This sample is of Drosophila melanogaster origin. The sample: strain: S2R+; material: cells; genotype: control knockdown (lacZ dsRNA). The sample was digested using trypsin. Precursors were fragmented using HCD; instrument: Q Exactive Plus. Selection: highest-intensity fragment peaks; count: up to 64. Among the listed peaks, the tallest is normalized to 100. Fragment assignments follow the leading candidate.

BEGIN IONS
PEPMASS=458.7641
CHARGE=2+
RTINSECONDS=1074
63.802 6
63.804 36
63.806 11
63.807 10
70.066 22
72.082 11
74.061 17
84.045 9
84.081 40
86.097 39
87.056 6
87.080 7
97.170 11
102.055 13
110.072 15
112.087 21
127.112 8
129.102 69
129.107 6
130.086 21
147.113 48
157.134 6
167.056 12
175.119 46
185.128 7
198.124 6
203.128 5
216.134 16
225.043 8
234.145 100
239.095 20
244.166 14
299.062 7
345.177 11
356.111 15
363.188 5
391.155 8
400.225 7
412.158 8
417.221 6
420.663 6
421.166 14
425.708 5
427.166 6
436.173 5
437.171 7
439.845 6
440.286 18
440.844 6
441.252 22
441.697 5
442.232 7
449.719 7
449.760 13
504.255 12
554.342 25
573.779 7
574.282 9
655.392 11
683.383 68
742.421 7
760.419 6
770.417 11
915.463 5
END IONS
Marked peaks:
- 72.082: V immonium
- 84.045: E-H2O immonium
- 84.081: K-NH3 immonium
- 86.097: L/I immonium
- 87.056: N immonium
- 102.055: E immonium
- 112.087: R-NH3 immonium
- 129.102: y(1)-H2O
- 130.086: y(1)-NH3
- 147.113: y(1)
- 216.134: y(2)-H2O
- 234.145: y(2)
- 345.177: y(3)-H2O
- 363.188: y(3)
- 449.760: p-H2O²⁺
- 554.342: b(5)
- 655.392: a(6)
- 683.383: b(6)
- 742.421: a(7)
- 760.419: y(7)
- 770.417: b(7)
Proposed sequence: RNAVLESK (99%)
Mods: none
Molecular formula: C38H69N13O13
Error: -0.1 ppm
Share of listed intensity explained: 54%
Bonds covered: 4 of 7
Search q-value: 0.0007
Protein: FACT complex subunit spt16 (dre4, Q8IRG6)
Protein positions: 462-469
Observed mass: 915.514 Da
Residues whose order the peaks leave open: N2-L5